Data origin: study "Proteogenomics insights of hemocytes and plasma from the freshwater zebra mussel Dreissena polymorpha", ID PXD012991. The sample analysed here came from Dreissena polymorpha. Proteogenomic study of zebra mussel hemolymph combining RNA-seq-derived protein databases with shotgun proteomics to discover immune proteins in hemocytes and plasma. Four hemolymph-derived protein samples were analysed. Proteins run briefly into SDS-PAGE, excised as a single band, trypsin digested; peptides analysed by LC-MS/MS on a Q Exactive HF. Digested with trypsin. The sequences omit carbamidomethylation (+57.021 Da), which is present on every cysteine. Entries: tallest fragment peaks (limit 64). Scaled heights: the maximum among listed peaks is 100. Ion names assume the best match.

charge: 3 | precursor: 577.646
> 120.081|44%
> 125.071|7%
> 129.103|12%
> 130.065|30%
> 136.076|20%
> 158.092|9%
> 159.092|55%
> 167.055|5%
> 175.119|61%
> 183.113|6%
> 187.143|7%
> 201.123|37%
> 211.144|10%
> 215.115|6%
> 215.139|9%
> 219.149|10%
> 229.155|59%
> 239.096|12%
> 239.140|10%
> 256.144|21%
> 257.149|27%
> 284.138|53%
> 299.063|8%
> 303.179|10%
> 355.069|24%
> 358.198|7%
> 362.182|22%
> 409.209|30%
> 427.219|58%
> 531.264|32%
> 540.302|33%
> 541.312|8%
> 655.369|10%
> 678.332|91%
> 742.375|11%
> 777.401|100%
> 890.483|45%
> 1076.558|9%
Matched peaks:
120.081: Imm-F
158.092: y1-NH3
159.092: Imm-W
175.119: y1
183.113: int SI-H2O
187.143: int IT-CO
201.123: int SI
211.144: int IP
215.139: int IT
229.155: a2
239.140: b2-H2O
256.144: int PW-CO
257.149: b2
284.138: int PW
303.179: y2
358.198: b3
427.219: b4-H2O
531.264: y4
540.302: b5-H2O
655.369: b6
678.332: y5
777.401: y6
890.483: y7
1076.558: y8
ID: [Acetyl]-TITSIPWIVFNNQR, 0.85
Elemental formula: C80H123N21O22 | Matched intensity: 80% | Cleavages seen: 9 of 13 | Source protein: Uncharacterized protein (DPMN_037633, A0A9D4MFQ2) | Residues: 78-91 | Species: Dreissena polymorpha | Order not shown by the fragments: T1-I2, S4-P6